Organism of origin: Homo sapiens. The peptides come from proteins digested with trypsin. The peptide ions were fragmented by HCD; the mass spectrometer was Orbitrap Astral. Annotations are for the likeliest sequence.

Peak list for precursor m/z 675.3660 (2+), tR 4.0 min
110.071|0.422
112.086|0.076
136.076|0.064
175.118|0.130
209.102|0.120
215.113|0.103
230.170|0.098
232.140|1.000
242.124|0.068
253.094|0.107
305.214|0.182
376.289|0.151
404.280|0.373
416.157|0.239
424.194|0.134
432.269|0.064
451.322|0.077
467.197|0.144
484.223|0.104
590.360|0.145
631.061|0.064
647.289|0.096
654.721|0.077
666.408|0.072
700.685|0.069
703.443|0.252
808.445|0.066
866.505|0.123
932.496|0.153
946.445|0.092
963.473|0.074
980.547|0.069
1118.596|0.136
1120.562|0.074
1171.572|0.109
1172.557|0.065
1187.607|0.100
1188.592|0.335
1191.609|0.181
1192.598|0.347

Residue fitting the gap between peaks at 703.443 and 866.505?
The residue matching the gap of 163.062 is tyrosine (Y), residue mass 163.063.

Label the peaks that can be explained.
immonium H at 110.071 | immonium R-NH3 at 112.086 | immonium Y at 136.076 | y1+ at 175.118 | y2-NH3+ at 215.113 | y2+ at 232.140 | internal-HD at 253.094 | whole tag at 305.214 | a1+ at 376.289 | b1+ at 404.280 | internal-YHD at 416.157 | y4-NH3+ at 467.197 | y4+ at 484.223 | b2+ at 590.360 | y5+ at 647.289 | b3+ at 703.443 | b4+ at 866.505 | y7+ at 946.445 | b6+ at 1118.596

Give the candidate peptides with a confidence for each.
[+304.2071]-VWLYHDGR (99%)